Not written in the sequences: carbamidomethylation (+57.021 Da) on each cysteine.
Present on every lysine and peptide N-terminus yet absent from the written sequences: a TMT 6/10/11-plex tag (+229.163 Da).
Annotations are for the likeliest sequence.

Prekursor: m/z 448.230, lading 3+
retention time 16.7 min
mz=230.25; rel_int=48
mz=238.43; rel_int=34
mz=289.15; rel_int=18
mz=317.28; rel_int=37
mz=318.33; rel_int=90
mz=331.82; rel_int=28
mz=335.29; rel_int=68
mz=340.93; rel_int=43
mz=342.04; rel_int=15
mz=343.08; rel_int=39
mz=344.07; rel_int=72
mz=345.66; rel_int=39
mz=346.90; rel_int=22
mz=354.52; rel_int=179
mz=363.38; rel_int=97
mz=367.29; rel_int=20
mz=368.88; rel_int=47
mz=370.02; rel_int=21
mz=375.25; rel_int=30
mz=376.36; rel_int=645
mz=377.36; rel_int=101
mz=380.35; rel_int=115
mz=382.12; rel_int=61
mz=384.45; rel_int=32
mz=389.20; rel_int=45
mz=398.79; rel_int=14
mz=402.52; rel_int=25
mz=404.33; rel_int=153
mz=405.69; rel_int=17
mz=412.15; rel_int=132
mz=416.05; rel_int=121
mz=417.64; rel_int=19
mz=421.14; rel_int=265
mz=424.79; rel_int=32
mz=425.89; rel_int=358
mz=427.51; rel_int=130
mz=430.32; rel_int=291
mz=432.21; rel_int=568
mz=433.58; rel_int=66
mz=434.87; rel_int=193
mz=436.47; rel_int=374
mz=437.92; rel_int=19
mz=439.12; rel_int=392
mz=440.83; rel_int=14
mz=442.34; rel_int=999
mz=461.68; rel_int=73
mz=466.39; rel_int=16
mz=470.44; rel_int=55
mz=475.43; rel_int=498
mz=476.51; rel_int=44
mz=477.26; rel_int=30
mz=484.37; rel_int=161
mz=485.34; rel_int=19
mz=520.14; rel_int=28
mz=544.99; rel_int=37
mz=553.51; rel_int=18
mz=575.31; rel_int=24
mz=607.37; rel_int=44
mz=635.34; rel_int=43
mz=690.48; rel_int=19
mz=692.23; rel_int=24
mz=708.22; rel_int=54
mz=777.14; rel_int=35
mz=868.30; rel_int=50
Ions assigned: y1 376.36, a2 432.21, y2 475.43, b5-H2O++ 425.89, b5++ 434.87, b4++ 354.52, b6++ 484.37, y1 iso1 377.36, y3++ 318.33, b4 708.22, b5 868.30, y4++ 368.88, b3 607.37, y2 iso1 476.51, y3 635.34, a1 317.28
Peptide matches:
1) DDM[Oxidation]TCVK, probability 99%
Molecular formula: C49[13C]8H97N11[15N]2O19S2; Intensity explained: 42%; Backbone bonds with an ion: 4 of 6; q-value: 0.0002; Organism: Homo sapiens; Precursor neutral mass: 1341.668 Da; Order not fixed by the main ion series: D1-M3

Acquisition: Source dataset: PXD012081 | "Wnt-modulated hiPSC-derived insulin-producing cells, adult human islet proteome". The sample comes from Homo sapiens. Sample conditions: run type: fraction series; material: hiPSC-derived pancreatic endocrine cells and adult pancreatic islets (mixed in TMT pool); extract: basic pH reversed-phase peptide fraction. The protease used was trypsin. Note that the data were acquired on Orbitrap Fusion with CID fragmentation. Low-resolution MS/MS; allow 0.5 m/z on fragment masses.